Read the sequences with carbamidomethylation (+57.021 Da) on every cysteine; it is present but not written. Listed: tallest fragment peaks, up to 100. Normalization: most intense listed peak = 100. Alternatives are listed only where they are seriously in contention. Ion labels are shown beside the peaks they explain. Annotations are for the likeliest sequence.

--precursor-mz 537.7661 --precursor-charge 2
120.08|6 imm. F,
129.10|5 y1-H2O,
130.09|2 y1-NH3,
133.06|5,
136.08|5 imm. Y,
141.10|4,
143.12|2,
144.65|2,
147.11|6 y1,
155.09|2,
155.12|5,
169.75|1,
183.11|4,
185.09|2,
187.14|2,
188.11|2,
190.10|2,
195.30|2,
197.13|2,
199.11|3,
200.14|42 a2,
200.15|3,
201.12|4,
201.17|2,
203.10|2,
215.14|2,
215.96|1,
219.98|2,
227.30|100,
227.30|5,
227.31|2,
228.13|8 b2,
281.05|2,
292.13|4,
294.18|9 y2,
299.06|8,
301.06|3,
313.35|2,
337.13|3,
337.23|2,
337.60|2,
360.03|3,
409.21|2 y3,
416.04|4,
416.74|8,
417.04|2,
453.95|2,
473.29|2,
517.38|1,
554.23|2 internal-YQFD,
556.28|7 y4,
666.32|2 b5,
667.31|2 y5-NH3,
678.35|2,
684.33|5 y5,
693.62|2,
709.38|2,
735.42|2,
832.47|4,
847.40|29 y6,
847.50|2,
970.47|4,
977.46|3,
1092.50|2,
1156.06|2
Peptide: NIYQFDFK, 99%
Chemical formula: C52H71N11O14
Monoisotopic mass: 1073.5182 Da
Mass error: -0.5 ppm
Explained intensity: 36%
Bonds covered: 6 of 7
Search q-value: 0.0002
Organism: Homo sapiens
Order taken from the database: N1-I2

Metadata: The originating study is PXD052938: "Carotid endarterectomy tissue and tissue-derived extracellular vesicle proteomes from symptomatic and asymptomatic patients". Organism of origin: Homo sapiens. Digestion enzyme: trypsin. The spectra come from Orbitrap Exploris 480, and fragmentation was by HCD.